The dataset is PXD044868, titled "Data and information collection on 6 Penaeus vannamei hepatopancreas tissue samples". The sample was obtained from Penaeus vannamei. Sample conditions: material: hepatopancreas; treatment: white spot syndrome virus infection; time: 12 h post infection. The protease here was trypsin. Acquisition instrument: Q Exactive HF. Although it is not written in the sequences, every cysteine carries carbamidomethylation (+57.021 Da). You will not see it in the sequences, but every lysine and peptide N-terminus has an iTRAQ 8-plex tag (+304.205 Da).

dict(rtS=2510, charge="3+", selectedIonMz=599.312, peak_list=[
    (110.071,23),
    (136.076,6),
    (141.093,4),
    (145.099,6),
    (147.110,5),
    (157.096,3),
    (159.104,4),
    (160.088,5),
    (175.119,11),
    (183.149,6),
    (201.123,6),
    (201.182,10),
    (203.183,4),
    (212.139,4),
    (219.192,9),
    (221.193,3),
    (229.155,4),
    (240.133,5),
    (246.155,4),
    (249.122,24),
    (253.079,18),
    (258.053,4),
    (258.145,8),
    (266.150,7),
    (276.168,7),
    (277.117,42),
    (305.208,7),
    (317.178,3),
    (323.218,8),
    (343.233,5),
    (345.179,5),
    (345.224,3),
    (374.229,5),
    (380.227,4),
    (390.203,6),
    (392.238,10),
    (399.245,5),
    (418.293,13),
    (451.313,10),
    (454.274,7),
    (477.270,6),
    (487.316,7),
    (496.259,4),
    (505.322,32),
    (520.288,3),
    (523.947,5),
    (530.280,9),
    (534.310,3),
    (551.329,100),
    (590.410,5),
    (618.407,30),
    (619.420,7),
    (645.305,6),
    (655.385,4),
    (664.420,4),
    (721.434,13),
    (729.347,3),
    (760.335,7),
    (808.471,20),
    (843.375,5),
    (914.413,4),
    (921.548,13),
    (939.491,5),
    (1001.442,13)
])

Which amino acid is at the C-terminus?
Arginine, R.

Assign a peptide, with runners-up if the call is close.
SLIISAM[+15.9949]DDFHAR
Posterior probability: 99%
Next best: none in contention

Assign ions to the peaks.
mz,ion
110.07,imm. H
175.12,y1
246.16,y2
392.24,b1
487.32,b2-H2O
505.32,b2
530.28,y4
590.41,a3
618.41,b3
645.31,y5
760.34,y6
1001.44,y9-CH4SO

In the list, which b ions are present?
b1, b2 and b3.

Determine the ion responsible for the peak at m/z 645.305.
The peak at m/z 645.305 is the ion y5, which here means the last 5 residues (DFHAR), charge 1+.

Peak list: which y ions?
y1, y2, y4, y5 and y6.

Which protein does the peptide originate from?
Metalloendopeptidase (C7M84_020533, A0A3R7P5D9), residues 84 to 96 (not unique: other genes encoding it, 1).